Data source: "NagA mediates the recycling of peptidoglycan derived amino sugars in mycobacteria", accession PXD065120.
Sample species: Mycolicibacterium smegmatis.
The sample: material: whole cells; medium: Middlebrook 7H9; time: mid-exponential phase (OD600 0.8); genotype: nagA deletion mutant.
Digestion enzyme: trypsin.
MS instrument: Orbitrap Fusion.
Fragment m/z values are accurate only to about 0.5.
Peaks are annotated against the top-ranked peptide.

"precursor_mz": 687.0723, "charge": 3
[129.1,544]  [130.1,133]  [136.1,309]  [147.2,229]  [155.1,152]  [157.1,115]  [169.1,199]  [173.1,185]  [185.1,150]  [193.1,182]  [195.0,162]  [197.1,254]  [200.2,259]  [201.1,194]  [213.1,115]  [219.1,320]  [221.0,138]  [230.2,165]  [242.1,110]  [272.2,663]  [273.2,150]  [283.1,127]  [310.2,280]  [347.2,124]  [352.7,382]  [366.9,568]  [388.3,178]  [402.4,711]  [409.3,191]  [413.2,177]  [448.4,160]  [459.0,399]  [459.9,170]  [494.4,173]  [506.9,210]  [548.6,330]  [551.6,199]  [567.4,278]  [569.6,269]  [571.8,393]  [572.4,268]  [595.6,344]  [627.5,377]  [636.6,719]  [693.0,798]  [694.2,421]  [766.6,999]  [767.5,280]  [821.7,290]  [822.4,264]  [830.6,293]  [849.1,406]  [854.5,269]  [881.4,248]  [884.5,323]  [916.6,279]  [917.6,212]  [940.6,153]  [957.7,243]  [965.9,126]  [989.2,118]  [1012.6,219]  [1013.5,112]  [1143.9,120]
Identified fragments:
129.1: y1-H2O
147.2: y1
173.1: y3++
230.2: a2
366.9: b6++
402.4: b7++
459.0: b8++
494.4: b9++
595.6: b11++
849.1: b16-H2O++
916.6: b8
957.7: y9
1143.9: y11
Best candidate: TRHSLHALADSVVLLTVVK
Reliability: confident
Precursor mass error: +0.1 ppm | Matched intensity: 24% | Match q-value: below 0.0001 | Residues the ladder does not order: T1-H6, V12-T16